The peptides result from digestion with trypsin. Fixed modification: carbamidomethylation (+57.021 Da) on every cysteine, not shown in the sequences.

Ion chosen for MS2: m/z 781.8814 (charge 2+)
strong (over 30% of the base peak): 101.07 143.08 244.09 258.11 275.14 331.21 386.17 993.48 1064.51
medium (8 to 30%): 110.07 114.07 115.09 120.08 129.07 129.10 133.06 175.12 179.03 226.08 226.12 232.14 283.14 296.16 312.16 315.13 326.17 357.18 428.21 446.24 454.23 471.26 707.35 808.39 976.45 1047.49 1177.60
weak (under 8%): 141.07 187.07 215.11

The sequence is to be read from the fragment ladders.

For the precursor at m/z 781.8814 in charge state 2+, the neutral mass is 1561.748 Da.

y series read C-terminus first; origin at water plus a proton (19.018):
y1 175.12: +156.10 = R
y2 232.14: +57.02 = G
y3 331.21: +99.07 = V
y4 446.24: +115.03 = D
y6 707.35: +261.11 = possibly F + N
y7 808.39: +101.04 = T
y9 993.48: +185.09 = possibly A + N, or G + Q
y10 1064.51: +71.03 = A
y11 1177.60: +113.09 = L/I
The last y ion falls 385.16 short of MH+, which corresponds to a gap of unknown composition

b ions in order from the N-terminus, measured from a proton (1.007):
b2 143.08: +142.07 = perhaps A + A
b3 258.11: +115.03 = D
b4 386.17: +128.06 = Q

Reading, N- to C-terminus: [gap 142.07]DQLA[gap 185.09]T[gap 261.11]DVGR (unresolved stretches are given as masses). Read L as L or I.

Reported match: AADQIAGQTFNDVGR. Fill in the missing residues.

- AA: calculated 142.074, observed 142.07
- GQ: calculated 185.080, observed 185.09
- FN: calculated 261.111, observed 261.11
Whole peptide: calculated 1561.748 Da, measured 1561.748.

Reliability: 0.99
Explained peaks: immonium Q (101.07) | a2 (115.09) | immonium F (120.08) | internal-AG (129.07) | b2 (143.08) | y1 (175.12) | internal-AD (187.07) | y2-NH3 (215.11) | y2 (232.14) | internal-DQ (244.09) | b3 (258.11) | internal-ADQ (315.13) | y3 (331.21) | internal-DQI (357.18) | b4 (386.17) | internal-ADQI (428.21) | y4 (446.24) | y6 (707.35) | y7 (808.39) | y9-NH3 (976.45) | y9 (993.48) | y10-NH3 (1047.49) | y10 (1064.51) | y11 (1177.60)